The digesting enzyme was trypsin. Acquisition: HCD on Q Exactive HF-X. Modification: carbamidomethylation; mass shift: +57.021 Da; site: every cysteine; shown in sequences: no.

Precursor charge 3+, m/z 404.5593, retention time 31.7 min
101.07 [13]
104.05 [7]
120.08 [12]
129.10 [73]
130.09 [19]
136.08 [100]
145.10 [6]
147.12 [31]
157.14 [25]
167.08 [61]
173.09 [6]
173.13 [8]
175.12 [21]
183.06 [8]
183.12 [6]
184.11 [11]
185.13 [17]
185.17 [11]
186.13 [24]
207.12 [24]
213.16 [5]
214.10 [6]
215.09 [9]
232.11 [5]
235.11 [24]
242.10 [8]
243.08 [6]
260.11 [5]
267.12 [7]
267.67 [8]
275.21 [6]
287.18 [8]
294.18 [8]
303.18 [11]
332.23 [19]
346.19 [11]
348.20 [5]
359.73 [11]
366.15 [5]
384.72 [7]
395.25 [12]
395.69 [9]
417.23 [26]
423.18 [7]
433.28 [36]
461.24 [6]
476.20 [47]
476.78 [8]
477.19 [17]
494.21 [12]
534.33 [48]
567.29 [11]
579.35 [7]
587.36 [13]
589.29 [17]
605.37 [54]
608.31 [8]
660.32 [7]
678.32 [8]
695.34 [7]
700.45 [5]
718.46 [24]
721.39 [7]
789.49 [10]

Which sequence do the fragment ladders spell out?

A precursor at m/z 404.5593 with charge 3+ means a neutral mass of 1210.656 Da.

With water plus a proton (19.018) as the starting point, the y ladder from the C-terminus reads:
y1 147.12: +128.10 = K
y2 275.21: +128.09 = K
y3 332.23: +57.02 = G
y4 433.28: +101.05 = T
y5 534.33: +101.05 = T
y6 605.37: +71.04 = A
y7 718.46: +113.09 = L/I
y8 789.49: +71.03 = A
Last y ion to MH+: 422.17 = a gap (residues unknown)

Here is the b series, read from the N-terminus and starting from a proton (1.007):
b2 260.11: +259.10 = a gap, perhaps C(+57.02) + V, or M + Q
b3 423.18: +163.07 = Y
b4 494.21: +71.03 = A

Partial sequence: <gap 259.10>YALATTGKK. Each L may be isoleucine.

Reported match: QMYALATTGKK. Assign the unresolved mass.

Gap 259.10 -> QM (259.099)
Peptide mass: 1210.638 Da (calculated).

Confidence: high, 99%
Labelled peaks:
136.08 → Y immonium
129.10 → y(1)-18
605.37 → y(6)
534.33 → y(5)
476.20 → b(4)-18
433.28 → y(4)
147.12 → y(1)
157.14 → internal-AL-28
186.13 → internal-GK
207.12 → internal-YA-28
718.46 → y(7)
235.11 → internal-YA
130.09 → y(1)-17
332.23 → y(3)
589.29 → b(5)-18
185.13 → internal-AL
587.36 → y(6)-18
101.07 → a(1)
395.25 → y(8)^2
494.21 → b(4)
359.73 → y(7)^2
789.49 → y(8)
242.10 → b(2)-18
294.18 → y(6)-18^2
287.18 → internal-TGK
267.67 → y(5)^2
476.78 → y(9)^2
660.32 → b(6)-18
104.05 → M immonium
423.18 → b(3)
275.21 → y(2)
173.09 → internal-AT
243.08 → b(2)-17
145.10 → internal-AT-28
700.45 → y(7)-18
232.11 → a(2)
260.11 → b(2)
366.15 → internal-MYA
348.20 → internal-YAL